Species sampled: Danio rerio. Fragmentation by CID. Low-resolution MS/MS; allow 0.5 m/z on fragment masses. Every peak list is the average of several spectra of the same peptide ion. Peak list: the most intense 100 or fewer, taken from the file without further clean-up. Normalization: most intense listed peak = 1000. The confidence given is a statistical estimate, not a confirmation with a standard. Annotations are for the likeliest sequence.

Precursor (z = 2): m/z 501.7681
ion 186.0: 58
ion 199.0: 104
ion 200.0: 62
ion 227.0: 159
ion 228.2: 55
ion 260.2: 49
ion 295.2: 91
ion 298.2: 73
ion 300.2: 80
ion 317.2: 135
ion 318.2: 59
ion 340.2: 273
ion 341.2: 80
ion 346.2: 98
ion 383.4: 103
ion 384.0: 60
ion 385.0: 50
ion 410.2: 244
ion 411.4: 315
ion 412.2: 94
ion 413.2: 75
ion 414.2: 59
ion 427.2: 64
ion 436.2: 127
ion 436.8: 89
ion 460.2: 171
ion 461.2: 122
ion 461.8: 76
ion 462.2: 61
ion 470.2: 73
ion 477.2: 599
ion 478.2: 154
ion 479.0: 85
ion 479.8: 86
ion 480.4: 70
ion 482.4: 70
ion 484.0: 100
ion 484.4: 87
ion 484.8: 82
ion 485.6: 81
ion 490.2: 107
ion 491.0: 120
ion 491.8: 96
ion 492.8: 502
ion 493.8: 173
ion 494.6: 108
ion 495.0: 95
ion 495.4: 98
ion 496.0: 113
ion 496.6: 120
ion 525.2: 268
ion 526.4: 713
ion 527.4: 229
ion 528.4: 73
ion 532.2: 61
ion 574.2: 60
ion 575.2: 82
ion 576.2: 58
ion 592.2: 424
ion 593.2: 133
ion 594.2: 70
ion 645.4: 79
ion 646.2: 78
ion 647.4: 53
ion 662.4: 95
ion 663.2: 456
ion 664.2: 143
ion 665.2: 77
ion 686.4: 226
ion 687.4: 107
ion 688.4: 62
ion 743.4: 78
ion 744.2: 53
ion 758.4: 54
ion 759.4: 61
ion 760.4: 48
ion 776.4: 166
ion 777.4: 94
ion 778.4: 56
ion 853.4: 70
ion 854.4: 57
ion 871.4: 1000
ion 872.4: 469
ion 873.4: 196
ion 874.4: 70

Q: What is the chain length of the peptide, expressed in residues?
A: It contains 9 residues.

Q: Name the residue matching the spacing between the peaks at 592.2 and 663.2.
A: The two peaks differ by 71.0; this matches alanine (A), residue mass 71.0.

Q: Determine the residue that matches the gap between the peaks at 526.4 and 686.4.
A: Here the gap is 160.0, a match for cysteine (C) with carbamidomethylation with its residue mass of 160.0.

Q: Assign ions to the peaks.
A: 260.2 (y2 +QL) | 317.2 (y3 +G) | 477.2 (y4 +C[Carbamidomethyl]) | 592.2 (y5 +D) | 663.2 (y6 +A) | 776.4 (y7 +I) | 227.0 (b2 +II) | 340.2 (b3 +I) | 411.4 (b4 +A) | 526.4 (b5 +D) | 686.4 (b6 +C[Carbamidomethyl]) | 743.4 (b7 +G) | 871.4 (b8 +Q) | 300.2 (y3-NH3) | 460.2 (y4-NH3) | 574.2 (y5-H2O) | 575.2 (y5-NH3) | 645.4 (y6-H2O) | 758.4 (y7-H2O) | 759.4 (y7-NH3) | 853.4 (b8-H2O) | 492.8 (precursor-H2O++) | 412.2 (b4 iso1) | 478.2 (y4 iso1) | 527.4 (b5 iso1) | 593.2 (y5 iso1) | 664.2 (y6 iso1) | 687.4 (b6 iso1) | 777.4 (y7 iso1) | 872.4 (b8 iso1)

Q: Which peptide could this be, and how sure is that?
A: IIIADC[Carbamidomethyl]GQL
Certainty: 99%

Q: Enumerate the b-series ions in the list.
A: b2, b3, b4, b5, b6, b7 and b8.

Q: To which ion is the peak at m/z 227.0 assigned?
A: The peak at m/z 227.0 is b2: the first 2 residues (II), charge 1+.

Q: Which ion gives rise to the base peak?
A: m/z 871.4 is due to b8, that is, the first 8 residues (IIIADCGQ), charge 1+.